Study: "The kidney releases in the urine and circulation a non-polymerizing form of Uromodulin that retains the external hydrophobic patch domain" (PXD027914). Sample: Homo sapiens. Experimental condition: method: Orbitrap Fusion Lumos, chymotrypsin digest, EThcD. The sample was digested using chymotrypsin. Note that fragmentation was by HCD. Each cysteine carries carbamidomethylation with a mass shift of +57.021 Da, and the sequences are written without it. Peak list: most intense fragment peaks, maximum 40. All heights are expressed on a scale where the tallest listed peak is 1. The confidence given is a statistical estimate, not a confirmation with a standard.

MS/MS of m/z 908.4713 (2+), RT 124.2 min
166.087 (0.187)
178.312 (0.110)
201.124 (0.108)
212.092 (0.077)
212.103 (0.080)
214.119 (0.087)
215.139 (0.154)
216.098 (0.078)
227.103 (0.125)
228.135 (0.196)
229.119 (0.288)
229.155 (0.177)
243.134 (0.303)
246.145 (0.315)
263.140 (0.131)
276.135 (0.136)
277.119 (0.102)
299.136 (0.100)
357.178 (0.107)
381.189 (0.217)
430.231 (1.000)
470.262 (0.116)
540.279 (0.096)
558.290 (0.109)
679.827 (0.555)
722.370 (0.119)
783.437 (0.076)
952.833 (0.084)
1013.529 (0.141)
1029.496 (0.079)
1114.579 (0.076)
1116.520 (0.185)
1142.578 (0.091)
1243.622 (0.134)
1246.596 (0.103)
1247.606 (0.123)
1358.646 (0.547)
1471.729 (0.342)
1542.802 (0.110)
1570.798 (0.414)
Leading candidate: IELDGDRLTTEDLVNL - 0.90
Matched intensity: 48% | Cleavages seen: 7 of 15 | Protein: Histidine ammonia-lyase (HAL, P42357) | Residues: 114-129 | Measured neutral mass: 1814.928 Da | Residues whose order the peaks leave open: I1-E2, L3-T9, N15-L16
Explained peaks:
| m/z | ion |
|---|---|
| 214.12 | internal VN |
| 215.14 | a2 |
| 228.14 | y2-H2O |
| 229.12 | y2-NH3 |
| 243.13 | b2 |
| 246.15 | y2 |
| 679.83 | b12++ |
| 1013.53 | b9 |
| 1114.58 | b10 |
| 1243.62 | b11 |
| 1358.65 | b12 |
| 1471.73 | b13 |
| 1542.80 | a14 |
| 1570.80 | b14 |